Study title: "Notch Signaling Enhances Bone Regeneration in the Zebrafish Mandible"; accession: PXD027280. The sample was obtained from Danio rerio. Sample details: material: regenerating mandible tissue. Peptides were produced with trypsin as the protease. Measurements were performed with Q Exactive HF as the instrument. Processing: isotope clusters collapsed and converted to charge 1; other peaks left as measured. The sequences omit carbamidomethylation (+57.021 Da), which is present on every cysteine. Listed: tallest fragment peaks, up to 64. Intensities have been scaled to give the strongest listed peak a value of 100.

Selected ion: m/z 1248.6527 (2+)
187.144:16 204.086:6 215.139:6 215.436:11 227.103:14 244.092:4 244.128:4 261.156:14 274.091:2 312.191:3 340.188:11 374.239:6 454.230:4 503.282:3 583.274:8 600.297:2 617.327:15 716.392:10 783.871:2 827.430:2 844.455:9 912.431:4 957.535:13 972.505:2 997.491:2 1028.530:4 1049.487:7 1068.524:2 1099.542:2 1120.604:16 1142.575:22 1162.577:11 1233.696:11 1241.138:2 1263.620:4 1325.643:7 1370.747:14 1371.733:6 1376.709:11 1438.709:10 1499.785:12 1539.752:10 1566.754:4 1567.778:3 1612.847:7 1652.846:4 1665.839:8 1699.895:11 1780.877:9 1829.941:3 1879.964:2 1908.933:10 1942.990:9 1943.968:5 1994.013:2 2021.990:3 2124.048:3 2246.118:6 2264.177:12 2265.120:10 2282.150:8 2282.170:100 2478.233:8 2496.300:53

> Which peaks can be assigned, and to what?
m/z 261.156: y2
m/z 374.239: y3
m/z 503.282: y4
m/z 617.327: y5
m/z 716.392: y6
m/z 844.455: y7
m/z 957.535: y8
m/z 1120.604: y9
m/z 1233.696: y10
m/z 1370.747: y11
m/z 1499.785: y12
m/z 1612.847: y13
m/z 1699.895: y14
m/z 1942.990: y16
m/z 1028.530: y17++
m/z 2282.170: y19
m/z 215.139: b2
m/z 312.191: b3
m/z 1263.620: b11
m/z 1376.709: b12
m/z 1539.752: b13
m/z 1652.846: b14
m/z 1879.964: b16
m/z 1994.013: b17
m/z 244.128: y2-NH3
m/z 600.297: y5-NH3
m/z 827.430: y7-NH3
m/z 2264.177: y19-H2O
m/z 2265.120: y19-NH3
m/z 187.144: a2
m/z 2496.300: precursor
m/z 227.103: int(PE)
m/z 244.092: int(NE)
m/z 340.188: int(IPE)
m/z 454.230: int(PEIN)
m/z 583.274: int(PEINE)

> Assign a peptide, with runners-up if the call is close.
TIPEINESLEHLYLQVNEINK
Estimated confidence: near certain, 99%